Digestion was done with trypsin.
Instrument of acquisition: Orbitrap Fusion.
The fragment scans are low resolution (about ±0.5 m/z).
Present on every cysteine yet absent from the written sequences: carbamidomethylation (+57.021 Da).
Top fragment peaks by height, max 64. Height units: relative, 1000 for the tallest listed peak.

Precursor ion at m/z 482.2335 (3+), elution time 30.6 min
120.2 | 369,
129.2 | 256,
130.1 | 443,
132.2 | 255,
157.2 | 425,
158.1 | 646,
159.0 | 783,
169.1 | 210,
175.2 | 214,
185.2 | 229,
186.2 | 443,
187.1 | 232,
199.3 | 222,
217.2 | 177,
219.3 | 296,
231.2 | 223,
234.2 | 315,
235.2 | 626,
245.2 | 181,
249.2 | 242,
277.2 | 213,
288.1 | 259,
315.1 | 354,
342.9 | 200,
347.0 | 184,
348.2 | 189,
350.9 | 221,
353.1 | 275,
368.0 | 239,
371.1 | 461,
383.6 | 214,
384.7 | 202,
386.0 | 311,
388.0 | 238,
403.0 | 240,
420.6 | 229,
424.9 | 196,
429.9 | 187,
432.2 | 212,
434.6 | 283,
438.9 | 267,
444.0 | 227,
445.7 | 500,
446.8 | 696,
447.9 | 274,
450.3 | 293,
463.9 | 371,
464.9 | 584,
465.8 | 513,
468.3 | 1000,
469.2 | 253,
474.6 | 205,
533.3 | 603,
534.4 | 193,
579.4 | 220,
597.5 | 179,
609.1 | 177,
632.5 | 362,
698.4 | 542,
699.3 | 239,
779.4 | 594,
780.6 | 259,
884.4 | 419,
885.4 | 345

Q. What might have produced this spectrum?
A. NAEFVWTEPHSK
Estimated probability: 99%

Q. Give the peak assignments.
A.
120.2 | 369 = immonium F,
129.2 | 256 = none,
130.1 | 443 = none,
132.2 | 255 = none,
157.2 | 425 = none,
158.1 | 646 = a2,
159.0 | 783 = immonium W,
169.1 | 210 = b2-NH3,
175.2 | 214 = none,
185.2 | 229 = none,
186.2 | 443 = b2 or y3^2,
187.1 | 232 = none,
199.3 | 222 = none,
217.2 | 177 = none,
219.3 | 296 = none,
231.2 | 223 = none,
234.2 | 315 = y2,
235.2 | 626 = none,
245.2 | 181 = none,
249.2 | 242 = none,
277.2 | 213 = none,
288.1 | 259 = none,
315.1 | 354 = b3,
342.9 | 200 = none,
347.0 | 184 = none,
348.2 | 189 = none,
350.9 | 221 = none,
353.1 | 275 = none,
368.0 | 239 = none,
371.1 | 461 = y3,
383.6 | 214 = none,
384.7 | 202 = none,
386.0 | 311 = none,
388.0 | 238 = none,
403.0 | 240 = none,
420.6 | 229 = none,
424.9 | 196 = b7^2,
429.9 | 187 = none,
432.2 | 212 = none,
434.6 | 283 = none,
438.9 | 267 = none,
444.0 | 227 = none,
445.7 | 500 = none,
446.8 | 696 = none,
447.9 | 274 = none,
450.3 | 293 = y4-H2O,
463.9 | 371 = none,
464.9 | 584 = none,
465.8 | 513 = none,
468.3 | 1000 = y4,
469.2 | 253 = y4 13C,
474.6 | 205 = none,
533.3 | 603 = none,
534.4 | 193 = none,
579.4 | 220 = none,
597.5 | 179 = none,
609.1 | 177 = none,
632.5 | 362 = none,
698.4 | 542 = y6,
699.3 | 239 = y6 13C,
779.4 | 594 = none,
780.6 | 259 = none,
884.4 | 419 = y7,
885.4 | 345 = none

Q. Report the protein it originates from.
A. 60S ribosomal export protein NMD3 (AT9943_LOCUS6298, A0A7G2EB84), residues 221 to 232; the same sequence is also encoded elsewhere (other genes: 3).